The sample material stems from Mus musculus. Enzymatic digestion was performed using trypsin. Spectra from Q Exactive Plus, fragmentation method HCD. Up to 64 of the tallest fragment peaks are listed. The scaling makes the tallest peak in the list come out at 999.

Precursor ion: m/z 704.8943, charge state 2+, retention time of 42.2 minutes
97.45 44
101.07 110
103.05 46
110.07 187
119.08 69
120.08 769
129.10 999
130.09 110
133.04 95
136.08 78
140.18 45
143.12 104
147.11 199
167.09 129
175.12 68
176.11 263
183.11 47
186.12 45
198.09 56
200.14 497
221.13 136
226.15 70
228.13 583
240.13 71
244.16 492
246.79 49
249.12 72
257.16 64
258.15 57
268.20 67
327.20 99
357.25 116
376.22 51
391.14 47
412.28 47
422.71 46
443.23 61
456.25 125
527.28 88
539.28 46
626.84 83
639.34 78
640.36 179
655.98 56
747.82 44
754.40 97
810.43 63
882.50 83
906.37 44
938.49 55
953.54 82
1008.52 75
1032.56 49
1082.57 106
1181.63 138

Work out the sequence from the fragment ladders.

Neutral precursor mass: 1407.774 Da, from m/z 704.8943 at charge 2+.

y series read C-terminus first; origin at water plus a proton (19.018):
y1 147.11: +128.09 = K
y2 244.16: +97.05 = P
y3 357.25: +113.09 = L/I
y? 640.36: +283.11 = a gap of unknown composition
y? 754.40: +114.04 = N
y? 882.50: +128.10 = K
y? 953.54: +71.04 = A
y? 1082.57: +129.03 = E
y? 1181.63: +99.06 = V
Interval from the last y ion to the full peptide (MH+): 227.15 = possibly A + R, or K + V (order not shown)

Take a proton (1.007) as the start and read the b series from the N-terminus:
b2 228.13: +227.12 = possibly A + R, or L/I + N, or Q + V (order not shown)
b3 327.20: +99.07 = V
b4 456.25: +129.05 = E
b5 527.28: +71.03 = A

Putting the steps together: [227.12]VEAKN[283.11]LPK. This is not a full sequence. Each L may be isoleucine.

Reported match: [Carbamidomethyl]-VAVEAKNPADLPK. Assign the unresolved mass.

- [Carbamidomethyl]-VA: calculated 227.127, observed 227.12
- PAD: calculated 283.117, observed 283.11
Its calculated mass is 1407.772 Da, and the precursor gives 1407.774.

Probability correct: 0.90
Assigned peaks:
- 129.10: a1
- 228.13: b2
- 200.14: a2
- 244.16: y2
- 147.11: y1
- 640.36: y6
- 1181.63: y11
- 456.25: b4
- 357.25: y3
- 130.09: y1-NH3
- 1082.57: y10
- 327.20: b3
- 754.40: y7
- 527.28: b5
- 882.50: y8
- 626.84: y12(2+)
- 953.54: y9
- 226.15: y2-H2O